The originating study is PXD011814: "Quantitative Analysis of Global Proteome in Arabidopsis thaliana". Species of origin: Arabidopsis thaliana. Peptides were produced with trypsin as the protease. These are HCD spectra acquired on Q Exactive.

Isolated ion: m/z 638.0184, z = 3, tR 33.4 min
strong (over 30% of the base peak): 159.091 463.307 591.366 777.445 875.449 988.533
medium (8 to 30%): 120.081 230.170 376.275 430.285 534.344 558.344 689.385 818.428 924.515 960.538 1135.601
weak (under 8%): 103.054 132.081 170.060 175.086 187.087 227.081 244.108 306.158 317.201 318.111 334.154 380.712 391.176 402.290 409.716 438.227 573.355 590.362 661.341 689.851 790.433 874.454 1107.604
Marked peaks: [(376.275, "y1 +K[TMT6plex]"), (463.307, "y2 +S"), (534.344, "y3 +A"), (591.366, "y4 +G"), (777.445, "y5 +W"), (924.515, "y6 +F"), (317.201, "b1 +[TMT6plex]-S"), (430.285, "b2 +I"), (558.344, "b3 +Q"), (689.385, "b4 +M"), (818.428, "b5 +E"), (875.449, "b6 +G"), (988.533, "b7 +L"), (1135.601, "b8 +F"), (573.355, "y4-H2O"), (380.712, "y5-NH3(2+)"), (402.290, "a2"), (790.433, "a5"), (960.538, "a7"), (1107.604, "a8"), (244.108, "internal WG"), (306.158, "internal FW-CO"), (318.111, "internal MEG"), (334.154, "internal FW"), (391.176, "internal FWG"), (120.081, "imm(F)"), (159.091, "imm(W)"), (230.170, "intact tag")]
Sequences that fit:
- [TMT6plex]-SIQMEGLFWGASK[TMT6plex] | very strong
PTMs: a TMT 6/10/11-plex tag on the N-terminus and a TMT 6/10/11-plex tag on K13 | Molecular formula: C82[13C]8H140N18[15N]2O23S | Calculated mass: 1911.0330 Da | Share of listed intensity explained: 93% | Cleavages seen: 12 of 12 | Measured neutral mass: 1911.033 Da | Stretches of unproven order: none